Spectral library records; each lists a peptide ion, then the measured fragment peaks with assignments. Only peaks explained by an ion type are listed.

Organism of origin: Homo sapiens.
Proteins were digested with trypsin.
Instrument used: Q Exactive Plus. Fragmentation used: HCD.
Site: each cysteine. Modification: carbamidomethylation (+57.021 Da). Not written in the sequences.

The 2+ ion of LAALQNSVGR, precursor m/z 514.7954
(915.501 | 258) = y9
(844.463 | 728) = y8
(773.425 | 455) = y7
(660.341 | 838) = y6
(643.317 | 256) = y6-NH3
(532.283 | 593) = y5
(418.239 | 196) = y4
(256.165 | 660) = b3
(232.140 | 162) = y2
(185.128 | 1000) = b2
(175.119 | 465) = y1
(157.133 | 800) = a2
(101.071 | 198) = imm Q
P(correct): 99%

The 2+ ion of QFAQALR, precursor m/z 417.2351
(705.403 | 156) = y6
(558.336 | 587) = y5
(487.300 | 221) = y4
(470.272 | 199) = y4-NH3
(408.229 | 704) = precursor-H2O++
(359.240 | 365) = y3
(175.119 | 1000) = y1
(158.092 | 145) = y1-NH3
(120.081 | 484) = imm F
(101.071 | 301) = a1
P(correct): 99%

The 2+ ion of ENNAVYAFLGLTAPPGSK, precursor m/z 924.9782
(1420.776 | 56) = y14
(1321.719 | 211) = y13
(1158.642 | 132) = y12
(1087.615 | 111) = y11
(940.549 | 99) = y10
(827.459 | 210) = y9
(657.351 | 102) = y7
(556.306 | 102) = y6
(528.239 | 71) = b5
(485.272 | 1000) = y5
(467.263 | 109) = y5-H2O
(429.173 | 195) = b4
(411.162 | 212) = b4-H2O
(388.219 | 100) = y4
(358.135 | 126) = b3
(340.125 | 230) = b3-H2O
(244.093 | 85) = b2
(136.076 | 83) = imm Y
(120.081 | 131) = imm F
P(correct): 99%

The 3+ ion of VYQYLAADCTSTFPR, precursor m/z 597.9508
(983.417 | 149) = y8
(868.400 | 180) = y7
(708.366 | 464) = y6
(607.319 | 610) = y5
(520.288 | 329) = y4
(419.238 | 221) = y3
(391.197 | 256) = b3
(292.128 | 275) = int. YQ
(272.171 | 338) = y2
(263.139 | 158) = b2
(255.145 | 204) = y2-NH3
(235.144 | 431) = a2
(175.119 | 264) = y1
(143.081 | 135) = int. AA
(136.076 | 1000) = imm Y
(133.043 | 199) = imm C(cam)
(120.081 | 539) = imm F
(101.071 | 184) = imm Q
P(correct): 99%